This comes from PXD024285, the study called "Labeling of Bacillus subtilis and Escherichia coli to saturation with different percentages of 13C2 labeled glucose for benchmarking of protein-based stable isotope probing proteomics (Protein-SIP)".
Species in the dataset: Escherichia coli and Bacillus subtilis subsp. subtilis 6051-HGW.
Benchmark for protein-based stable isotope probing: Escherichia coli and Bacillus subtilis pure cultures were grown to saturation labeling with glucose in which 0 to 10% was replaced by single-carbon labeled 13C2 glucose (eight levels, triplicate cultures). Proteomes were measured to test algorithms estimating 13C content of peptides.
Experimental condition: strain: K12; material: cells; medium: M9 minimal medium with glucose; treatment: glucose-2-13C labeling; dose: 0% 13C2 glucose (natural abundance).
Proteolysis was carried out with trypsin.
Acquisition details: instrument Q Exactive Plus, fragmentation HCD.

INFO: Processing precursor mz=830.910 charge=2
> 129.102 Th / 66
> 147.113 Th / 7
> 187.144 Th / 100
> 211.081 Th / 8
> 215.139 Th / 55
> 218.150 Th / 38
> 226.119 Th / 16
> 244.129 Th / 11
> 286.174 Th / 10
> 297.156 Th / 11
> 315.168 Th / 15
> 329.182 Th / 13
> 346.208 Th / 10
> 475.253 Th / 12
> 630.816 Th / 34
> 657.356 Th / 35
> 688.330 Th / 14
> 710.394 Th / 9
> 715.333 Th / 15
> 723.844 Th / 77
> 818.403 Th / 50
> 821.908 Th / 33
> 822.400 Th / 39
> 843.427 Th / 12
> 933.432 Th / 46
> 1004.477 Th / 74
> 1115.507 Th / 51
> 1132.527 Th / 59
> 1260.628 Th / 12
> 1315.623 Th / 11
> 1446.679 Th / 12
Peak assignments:
147.113 y1 +K
218.150 y2 +A
346.208 y3 +Q
475.253 y4 +E
818.403 y7 +TNQ
933.432 y8 +D
1004.477 y9 +A
1132.527 y10 +Q
1260.628 y11 +K
630.816 y11²⁺
688.330 y12²⁺ +D
1446.679 y13 +A
723.844 y13²⁺
215.139 b2 +TI
286.174 b3 +A
657.356 b6 +DKQ
843.427 b8 +AD
1315.623 b12
129.102 y1-H2O
329.182 y3-NH3
1115.507 y10-NH3
715.333 y13-NH3²⁺
710.394 b7-H2O
187.144 a2
821.908 prec-H2O²⁺
822.400 prec-NH3²⁺
244.129 int DK
315.168 int ADK
Sequence: TIADKQADTNQEQAK (confidence 0.99)
Elemental formula: C67H113N21O28 | Explained intensity: 96% | Cleavages seen: 11 of 14 | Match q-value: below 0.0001 | Source protein: Sec-independent protein translocase protein TatA (tatA, P69430) | Position in protein: 63-77 | Species: Escherichia coli